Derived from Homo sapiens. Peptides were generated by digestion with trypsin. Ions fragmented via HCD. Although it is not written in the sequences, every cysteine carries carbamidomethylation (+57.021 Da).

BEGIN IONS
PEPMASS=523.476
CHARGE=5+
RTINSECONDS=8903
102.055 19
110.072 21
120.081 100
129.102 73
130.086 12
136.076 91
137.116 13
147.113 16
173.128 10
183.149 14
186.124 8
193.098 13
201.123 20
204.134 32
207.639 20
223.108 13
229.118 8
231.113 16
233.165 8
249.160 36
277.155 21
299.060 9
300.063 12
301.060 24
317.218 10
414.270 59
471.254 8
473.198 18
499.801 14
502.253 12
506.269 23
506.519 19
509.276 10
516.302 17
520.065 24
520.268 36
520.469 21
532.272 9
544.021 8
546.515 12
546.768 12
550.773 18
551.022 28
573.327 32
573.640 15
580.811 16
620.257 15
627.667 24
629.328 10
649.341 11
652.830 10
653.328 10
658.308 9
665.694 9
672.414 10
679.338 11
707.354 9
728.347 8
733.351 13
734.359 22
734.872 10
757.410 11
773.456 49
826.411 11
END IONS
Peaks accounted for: y1 +K (147.113), y2 +G (204.134), y3 +I (317.218), y4 +P (414.270), y4++ (207.639), y7 +DLD (757.410), y9++ +LK (499.801), y16+++ (627.667), b4 (473.198), b6 +FI (733.351), y1-H2O (129.102), y1-NH3 (130.086), y2-H2O (186.124), p-NH3^5 (520.065), immonium H (110.072), immonium F (120.081), immonium Y (136.076), p-NH3^5 13C (520.268), p-NH3^5 13C2 (520.469)
Candidates, best first:
  KDNDFIYHDRVPDLKDLDPIGK (fairly confident, 90%)
Chemical formula: C117H181N31O37 | Monoisotopic mass: 2612.3235 Da | Protein: Programmed cell death 6-interacting protein (PDCD6IP, Q8WUM4) | Position in protein: 313-334 | Observed mass: 2612.344 Da | Order taken from the database: K1-D4, F5-I6, Y7-D13, L14-K15, D16-D18